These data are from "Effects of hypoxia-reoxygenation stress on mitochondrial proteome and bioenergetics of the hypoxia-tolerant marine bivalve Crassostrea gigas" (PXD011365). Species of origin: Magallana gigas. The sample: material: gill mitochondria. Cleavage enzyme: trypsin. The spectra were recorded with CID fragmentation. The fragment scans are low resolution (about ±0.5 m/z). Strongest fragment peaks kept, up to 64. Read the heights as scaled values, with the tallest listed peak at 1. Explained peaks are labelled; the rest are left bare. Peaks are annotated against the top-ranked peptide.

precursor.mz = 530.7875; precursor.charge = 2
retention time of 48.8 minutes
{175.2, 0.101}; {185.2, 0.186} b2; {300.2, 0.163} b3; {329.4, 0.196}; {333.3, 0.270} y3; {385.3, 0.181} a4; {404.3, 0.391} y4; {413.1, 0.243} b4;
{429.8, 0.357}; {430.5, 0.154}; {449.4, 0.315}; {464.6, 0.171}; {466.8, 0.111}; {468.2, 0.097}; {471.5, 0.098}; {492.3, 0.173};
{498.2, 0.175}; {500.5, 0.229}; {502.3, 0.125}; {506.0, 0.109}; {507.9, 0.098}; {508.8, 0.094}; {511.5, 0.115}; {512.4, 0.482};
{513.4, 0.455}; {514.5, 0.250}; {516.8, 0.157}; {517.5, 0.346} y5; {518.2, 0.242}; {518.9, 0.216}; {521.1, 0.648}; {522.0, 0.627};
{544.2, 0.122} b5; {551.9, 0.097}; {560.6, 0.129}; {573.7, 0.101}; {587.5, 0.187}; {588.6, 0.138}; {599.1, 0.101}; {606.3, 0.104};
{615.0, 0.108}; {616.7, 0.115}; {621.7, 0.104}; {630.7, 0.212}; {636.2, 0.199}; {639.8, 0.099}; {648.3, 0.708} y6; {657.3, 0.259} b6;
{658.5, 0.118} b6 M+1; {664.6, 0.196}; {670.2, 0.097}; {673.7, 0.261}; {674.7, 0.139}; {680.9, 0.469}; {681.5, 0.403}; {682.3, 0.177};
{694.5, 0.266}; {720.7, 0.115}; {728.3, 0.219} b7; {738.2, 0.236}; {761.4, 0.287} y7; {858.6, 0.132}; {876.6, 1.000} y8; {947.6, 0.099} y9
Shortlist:
- LADLMLAGEK (near certain)
Modifications: none; Share of listed intensity explained: 32%; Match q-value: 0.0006; Order not shown by the fragments: G8-K10